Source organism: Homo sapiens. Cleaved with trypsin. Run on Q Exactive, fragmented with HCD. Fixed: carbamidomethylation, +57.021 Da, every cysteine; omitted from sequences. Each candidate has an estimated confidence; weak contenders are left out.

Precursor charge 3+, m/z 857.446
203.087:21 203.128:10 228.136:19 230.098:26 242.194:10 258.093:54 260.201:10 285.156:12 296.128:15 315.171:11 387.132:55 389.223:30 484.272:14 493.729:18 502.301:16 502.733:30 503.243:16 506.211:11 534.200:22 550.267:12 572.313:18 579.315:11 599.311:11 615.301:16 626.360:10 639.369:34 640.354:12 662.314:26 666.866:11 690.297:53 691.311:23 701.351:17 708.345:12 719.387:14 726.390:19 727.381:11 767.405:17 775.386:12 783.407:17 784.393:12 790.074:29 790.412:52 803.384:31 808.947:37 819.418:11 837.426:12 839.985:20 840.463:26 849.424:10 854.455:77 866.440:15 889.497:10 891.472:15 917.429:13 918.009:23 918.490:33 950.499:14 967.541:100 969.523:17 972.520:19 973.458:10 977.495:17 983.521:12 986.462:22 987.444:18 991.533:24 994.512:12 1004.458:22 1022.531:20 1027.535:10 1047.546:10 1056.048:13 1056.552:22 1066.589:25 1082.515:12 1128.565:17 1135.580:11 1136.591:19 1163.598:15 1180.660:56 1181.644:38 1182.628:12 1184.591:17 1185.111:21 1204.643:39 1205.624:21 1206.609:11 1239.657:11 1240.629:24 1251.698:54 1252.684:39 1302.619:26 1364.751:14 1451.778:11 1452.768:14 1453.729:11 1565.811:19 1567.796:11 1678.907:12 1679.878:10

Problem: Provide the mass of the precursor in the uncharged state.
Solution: 2569.316 Da. Working: subtract the proton mass 1.00728 from the m/z, then multiply by 3.

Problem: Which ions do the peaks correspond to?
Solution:
502.301,y4
639.369,y5 +H
767.405,y6 +Q
854.455,y7 +S
967.541,y8 +L
484.272,y8++
1066.589,y9 +V
1180.660,y10 +N
1251.698,y11 +A
1364.751,y12 +L
1451.778,y13 +S
726.390,y13++
1565.811,y14 +N
783.407,y14++
1678.907,y15 +L
889.497,y16++ +V
918.009,y17++ +G
991.533,y18++ +F
1056.048,y19++ +E
1184.591,y21++ +PC
790.074,y21+++
203.087,b2 +MA
837.426,y7-NH3
950.499,y8-NH3
1163.598,y10-NH3
1047.546,y19-NH3++
987.444,b9-H2O
1082.515,b20-H2O++
285.156,ANV internal
387.132,PCE internal
534.200,PCEF internal
790.412,y21+++ isotope
1056.552,y19++ isotope

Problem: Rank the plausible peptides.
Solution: MAPCEFGVLNSLANVLSQHLNQK
Reliability: very strong, 99%
Competing matches: none in contention